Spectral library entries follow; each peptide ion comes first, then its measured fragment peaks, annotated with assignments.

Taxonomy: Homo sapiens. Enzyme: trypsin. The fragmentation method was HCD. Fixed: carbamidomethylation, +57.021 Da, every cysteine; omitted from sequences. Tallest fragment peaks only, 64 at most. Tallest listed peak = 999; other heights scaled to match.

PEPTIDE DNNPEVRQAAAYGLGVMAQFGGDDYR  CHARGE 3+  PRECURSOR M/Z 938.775
(129.10, 64), (136.08, 267) imm(Y), (173.13, 72), (175.12, 112) y1
(200.10, 72) internal QA, (201.12, 55), (227.10, 76) internal PE, (228.14, 64) internal GLG
(230.08, 164) b2, (292.13, 68) internal AYG, (299.21, 61), (326.17, 54) internal PEV
(331.15, 82) internal MAQ, (338.18, 999) y2, (344.12, 80) b3, (453.21, 218) y3
(470.20, 56) y8-H2O++, (539.76, 65) b10-NH3++, (548.27, 117) b10++, (568.24, 54) y4
(575.28, 85) b11-NH3++, (583.79, 156) b11++, (625.26, 246) y5, (633.34, 86)
(665.33, 96), (665.82, 60), (681.37, 75) internal PEVRQA, (682.28, 812) y6
(684.83, 56) b13-H2O++, (685.31, 156) b13-NH3++, (693.83, 297) b13++, (750.37, 103) b14++
(752.41, 66), (769.88, 79) b15-H2O++, (770.37, 146) b15-NH3++, (778.88, 245) b15++
(819.91, 56), (823.44, 62), (828.42, 91) b16++, (829.35, 851) y7
(910.99, 56), (940.39, 269) y8-NH3, (957.41, 488) y8, (979.53, 54)
(986.52, 53), (1024.48, 135) b9, (1028.45, 919) y9, (1043.53, 69)
(1067.52, 92), (1095.53, 179) b10, (1138.56, 73) a11, (1159.49, 897) y10
(1166.56, 354) b11, (1236.12, 65), (1236.60, 82), (1258.56, 176) y11
(1315.58, 480) y12, (1329.63, 204) b12, (1386.65, 162) b13, (1428.66, 52) y13
(1485.69, 102) y14, (1499.74, 110) b14, (1556.74, 90) b15, (1655.83, 68) b16
Confidence in the match: confident, 99%

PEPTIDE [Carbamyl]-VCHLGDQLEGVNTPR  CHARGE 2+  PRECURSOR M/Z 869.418
(183.19, 52), (251.15, 47) internal HL, (255.14, 39) y2-NH3, (272.17, 107) y2
(298.10, 84) internal CH, (303.11, 46) b2, (349.16, 51), (373.22, 52) y3
(397.16, 104), (411.18, 64) internal CHL, (412.18, 103) a3, (440.17, 457) b3
(487.26, 129) y4, (510.25, 61), (525.26, 84) a4, (553.25, 291) b4
(577.31, 84), (610.27, 70) b5, (633.35, 40), (633.85, 51)
(634.35, 57), (643.35, 236) y6, (654.31, 77), (669.37, 63)
(718.37, 412) y13++, (725.30, 129) b6, (733.39, 45), (737.33, 45)
(772.39, 183) y7, (789.38, 67) y14-H2O++, (789.87, 89) y14-NH3++, (798.38, 489) y14++
(803.54, 50), (804.03, 70), (804.53, 254), (805.42, 40)
(807.43, 40), (815.93, 153), (818.44, 46), (834.49, 56)
(835.53, 74), (836.03, 105), (836.53, 659), (838.91, 45)
(839.40, 71), (847.91, 563), (853.36, 73) b7, (855.48, 178)
(856.45, 55), (860.41, 139) parent-H2O++, (860.90, 345) parent-NH3++, (885.48, 115) y8
(966.44, 61) b8, (996.52, 38) y9-NH3, (1013.53, 250) y9, (1081.69, 48)
(1095.49, 73) b9, (1128.56, 133) y10, (1185.58, 999) y11, (1251.57, 60) b11
(1298.67, 420) y12, (1341.70, 49), (1435.73, 113) y13, (1564.94, 38)
Confidence in the match: confident, 99%